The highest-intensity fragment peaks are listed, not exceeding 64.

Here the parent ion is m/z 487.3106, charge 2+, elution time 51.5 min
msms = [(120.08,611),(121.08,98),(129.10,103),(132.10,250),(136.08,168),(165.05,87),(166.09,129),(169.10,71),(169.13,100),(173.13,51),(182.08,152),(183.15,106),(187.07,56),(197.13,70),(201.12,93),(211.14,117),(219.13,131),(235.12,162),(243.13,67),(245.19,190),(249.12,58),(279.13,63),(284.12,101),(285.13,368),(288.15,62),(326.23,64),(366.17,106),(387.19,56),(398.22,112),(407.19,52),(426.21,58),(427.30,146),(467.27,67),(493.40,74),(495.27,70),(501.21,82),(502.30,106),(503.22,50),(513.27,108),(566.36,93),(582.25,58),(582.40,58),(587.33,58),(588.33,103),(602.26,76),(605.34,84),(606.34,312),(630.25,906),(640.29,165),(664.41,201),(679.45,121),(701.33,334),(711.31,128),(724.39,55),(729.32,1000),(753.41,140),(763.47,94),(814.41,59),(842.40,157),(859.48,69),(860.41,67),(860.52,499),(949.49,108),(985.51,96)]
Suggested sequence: IPVGKLALY, probability 99%
Mods: none
Matched intensity: 15%
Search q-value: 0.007
Observed mass: 972.607 Da
Matched peaks: 182.08 = y1 | 664.41 = y6 | 763.47 = y7 | 860.52 = y8 | 211.14 = b2 | 679.45 = b7 | 183.15 = a2 | 136.08 = Y immonium

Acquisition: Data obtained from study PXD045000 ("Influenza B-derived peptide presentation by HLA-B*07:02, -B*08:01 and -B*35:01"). The sample analysed here came from Homo sapiens. Sample details: strain: C1R.B*35:01; material: B-lymphoblastoid cells; genotype: transfected with HLA-B*35:01; treatment: uninfected; extract: HLA class I peptides immunopurified with W6/32 antibody; fraction: pool 4. Enzyme field: none; sample not digested. Spectrometer: Q Exactive.